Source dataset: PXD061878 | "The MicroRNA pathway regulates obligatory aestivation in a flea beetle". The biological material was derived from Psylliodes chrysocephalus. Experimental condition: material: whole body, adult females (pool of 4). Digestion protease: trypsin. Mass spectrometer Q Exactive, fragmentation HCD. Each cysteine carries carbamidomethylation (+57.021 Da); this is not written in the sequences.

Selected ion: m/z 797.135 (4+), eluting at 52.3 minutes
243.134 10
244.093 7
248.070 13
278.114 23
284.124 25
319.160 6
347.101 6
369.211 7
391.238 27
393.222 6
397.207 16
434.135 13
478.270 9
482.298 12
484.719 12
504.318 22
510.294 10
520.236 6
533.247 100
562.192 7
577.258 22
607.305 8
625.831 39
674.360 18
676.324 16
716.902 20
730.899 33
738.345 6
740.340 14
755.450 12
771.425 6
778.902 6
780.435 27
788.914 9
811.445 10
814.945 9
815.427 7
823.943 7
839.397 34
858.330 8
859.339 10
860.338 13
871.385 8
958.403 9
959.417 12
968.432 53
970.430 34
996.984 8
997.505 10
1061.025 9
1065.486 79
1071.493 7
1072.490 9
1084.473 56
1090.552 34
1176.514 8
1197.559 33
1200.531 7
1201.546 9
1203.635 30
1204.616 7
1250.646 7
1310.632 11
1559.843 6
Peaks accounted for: 244.09 is internal-DQ; 248.07 is internal-SC; 347.10 is internal-CAD; 393.22 is y3; 434.14 is internal-SCAD; 484.72 is y8++; 533.25 is y9++; 625.83 is b11++; 674.36 is b12++; 730.90 is b13++; 740.34 is y6; 771.43 is b14-H2O++; 780.44 is b14++; 811.45 is b7; 814.95 is b15-H2O++; 815.43 is b15-NH3++; 823.94 is b15++; 871.39 is y7; 968.43 is y8; 996.98 is b18++; 1061.03 is b19++; 1065.49 is y9; 1176.51 is y10-NH3; 1250.65 is b11; 1559.84 is b14
Top hit: YATKPIHPIDNPIVSCADQPPMSMEAFR
Reliability: 0.90
Mods: only the fixed ones; Monoisotopic mass: 3184.5144 Da; Bonds covered: 12 of 27; Taxon: Psylliodes chrysocephalus; Measured neutral mass: 3184.511 Da